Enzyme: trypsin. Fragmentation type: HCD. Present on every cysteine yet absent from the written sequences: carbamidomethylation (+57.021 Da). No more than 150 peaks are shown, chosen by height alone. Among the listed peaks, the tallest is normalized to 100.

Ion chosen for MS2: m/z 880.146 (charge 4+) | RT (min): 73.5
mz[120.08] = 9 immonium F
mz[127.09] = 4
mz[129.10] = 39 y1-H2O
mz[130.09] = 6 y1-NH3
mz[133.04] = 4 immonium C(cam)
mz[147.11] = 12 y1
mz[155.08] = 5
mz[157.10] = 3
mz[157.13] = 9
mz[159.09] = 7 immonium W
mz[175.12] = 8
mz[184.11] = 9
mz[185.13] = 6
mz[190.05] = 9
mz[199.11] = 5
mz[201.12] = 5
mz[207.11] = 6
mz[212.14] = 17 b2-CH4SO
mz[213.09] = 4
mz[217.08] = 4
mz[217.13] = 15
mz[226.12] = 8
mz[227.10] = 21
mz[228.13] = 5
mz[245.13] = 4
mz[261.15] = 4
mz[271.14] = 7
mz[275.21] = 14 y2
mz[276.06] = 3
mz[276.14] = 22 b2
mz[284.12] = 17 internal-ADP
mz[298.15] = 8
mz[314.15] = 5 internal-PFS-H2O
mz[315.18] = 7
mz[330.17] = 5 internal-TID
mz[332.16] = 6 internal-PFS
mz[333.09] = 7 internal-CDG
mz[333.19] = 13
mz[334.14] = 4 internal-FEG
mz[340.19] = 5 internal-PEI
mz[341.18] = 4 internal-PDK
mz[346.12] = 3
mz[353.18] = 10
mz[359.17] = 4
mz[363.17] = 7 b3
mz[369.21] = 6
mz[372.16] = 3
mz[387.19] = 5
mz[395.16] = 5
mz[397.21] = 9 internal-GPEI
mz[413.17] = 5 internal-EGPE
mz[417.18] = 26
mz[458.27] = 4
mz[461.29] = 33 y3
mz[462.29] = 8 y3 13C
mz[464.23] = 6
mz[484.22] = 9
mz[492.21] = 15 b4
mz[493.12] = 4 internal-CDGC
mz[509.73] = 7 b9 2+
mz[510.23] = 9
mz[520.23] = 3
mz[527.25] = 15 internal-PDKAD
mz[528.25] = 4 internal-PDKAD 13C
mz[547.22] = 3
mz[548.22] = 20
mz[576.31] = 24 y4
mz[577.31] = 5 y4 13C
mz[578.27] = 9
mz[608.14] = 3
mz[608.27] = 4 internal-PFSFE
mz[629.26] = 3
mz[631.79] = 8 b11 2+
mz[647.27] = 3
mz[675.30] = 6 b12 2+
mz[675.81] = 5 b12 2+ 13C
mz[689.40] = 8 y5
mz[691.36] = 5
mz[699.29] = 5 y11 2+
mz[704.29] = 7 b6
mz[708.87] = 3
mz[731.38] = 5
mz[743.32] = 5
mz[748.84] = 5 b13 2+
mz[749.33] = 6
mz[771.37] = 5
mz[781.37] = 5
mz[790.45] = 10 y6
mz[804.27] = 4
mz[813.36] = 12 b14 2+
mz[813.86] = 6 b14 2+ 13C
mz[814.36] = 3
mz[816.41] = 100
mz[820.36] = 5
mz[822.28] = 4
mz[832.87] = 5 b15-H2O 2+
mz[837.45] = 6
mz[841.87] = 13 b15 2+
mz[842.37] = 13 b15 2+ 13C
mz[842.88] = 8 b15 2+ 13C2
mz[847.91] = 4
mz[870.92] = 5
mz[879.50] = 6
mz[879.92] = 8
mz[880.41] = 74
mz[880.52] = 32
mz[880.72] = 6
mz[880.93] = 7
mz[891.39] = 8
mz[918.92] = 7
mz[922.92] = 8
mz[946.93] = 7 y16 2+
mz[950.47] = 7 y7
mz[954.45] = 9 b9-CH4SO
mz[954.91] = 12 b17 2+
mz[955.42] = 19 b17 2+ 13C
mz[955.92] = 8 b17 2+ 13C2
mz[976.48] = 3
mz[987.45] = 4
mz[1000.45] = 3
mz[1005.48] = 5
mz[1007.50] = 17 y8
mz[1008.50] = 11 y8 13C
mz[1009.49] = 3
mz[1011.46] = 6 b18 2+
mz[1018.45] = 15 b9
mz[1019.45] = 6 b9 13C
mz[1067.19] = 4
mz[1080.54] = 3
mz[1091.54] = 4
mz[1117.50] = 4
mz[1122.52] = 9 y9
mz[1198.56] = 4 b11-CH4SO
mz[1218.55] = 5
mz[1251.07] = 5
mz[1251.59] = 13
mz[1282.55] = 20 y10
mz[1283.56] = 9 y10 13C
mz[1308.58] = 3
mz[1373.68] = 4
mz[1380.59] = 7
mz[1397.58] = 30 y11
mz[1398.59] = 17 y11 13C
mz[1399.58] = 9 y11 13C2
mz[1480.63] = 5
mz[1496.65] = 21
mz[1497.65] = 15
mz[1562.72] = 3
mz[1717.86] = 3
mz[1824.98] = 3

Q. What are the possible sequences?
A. M[Oxidation]KSEPDKADPFSFEGPEIVDCDGCTIDWKK
Certainty: very high